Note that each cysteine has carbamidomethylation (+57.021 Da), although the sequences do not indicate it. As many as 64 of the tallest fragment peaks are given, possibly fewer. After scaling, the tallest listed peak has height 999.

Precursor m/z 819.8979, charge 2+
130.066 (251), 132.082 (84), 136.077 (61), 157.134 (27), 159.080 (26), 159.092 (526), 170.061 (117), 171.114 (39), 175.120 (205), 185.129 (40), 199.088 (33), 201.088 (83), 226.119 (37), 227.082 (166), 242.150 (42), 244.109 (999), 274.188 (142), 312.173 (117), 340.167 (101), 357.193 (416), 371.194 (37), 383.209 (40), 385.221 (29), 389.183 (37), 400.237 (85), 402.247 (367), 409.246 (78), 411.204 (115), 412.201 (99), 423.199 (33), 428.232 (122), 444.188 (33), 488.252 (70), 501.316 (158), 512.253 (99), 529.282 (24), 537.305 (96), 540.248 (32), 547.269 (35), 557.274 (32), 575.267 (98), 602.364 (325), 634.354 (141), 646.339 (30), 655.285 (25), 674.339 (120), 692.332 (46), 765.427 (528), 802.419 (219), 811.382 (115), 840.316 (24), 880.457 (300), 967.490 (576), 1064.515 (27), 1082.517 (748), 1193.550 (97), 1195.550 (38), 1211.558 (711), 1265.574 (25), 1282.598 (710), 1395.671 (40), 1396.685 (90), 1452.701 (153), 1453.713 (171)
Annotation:
| m/z | ion |
|---|---|
| 244.109 | b2 |
| 1082.517 | y9 |
| 1211.558 | y10 |
| 1282.598 | y11 |
| 967.490 | y8 |
| 765.427 | y6 |
| 159.092 | imm W |
| 357.193 | b3 |
| 402.247 | y3 |
| 602.364 | y5 |
| 880.457 | y7 |
| 175.120 | y1 |
| 1453.713 | y13 13C |
| 501.316 | y4 |
| 1452.701 | y13 |
| 274.188 | y2 |
| 428.232 | b4 |
| 811.382 | prec-NH3^2+ |
| 1193.550 | y10-H2O |
| 400.237 | a4 |
| 201.088 | AE internal |
| 136.077 | imm Y |
| 242.150 | GLA internal |
| 1395.671 | y12 |
| 185.129 | LA internal |
| 171.114 | GL internal |
| 371.194 | GLAE internal |
| 557.274 | b5 |
| 385.221 | y3-NH3 |
| 157.134 | LA-CO internal |
| 1265.574 | y11-NH3 |
| 529.282 | a5 |
Call: WGLAEDSDYTVQVR
Confidence in the match: very high, 99%
Modified residues: none
Formula: C72H107N19O25
Monoisotopic mass: 1637.7686 Da
Mass error: +7.7 ppm
Matched intensity: 76%
Source protein: Fibronectin type III domain-containing protein 4 (FNDC4, Q9H6D8)
Species: Homo sapiens
Precursor neutral mass: 1637.781 Da

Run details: Organism of origin: Homo sapiens. The peptide ions were fragmented by HCD.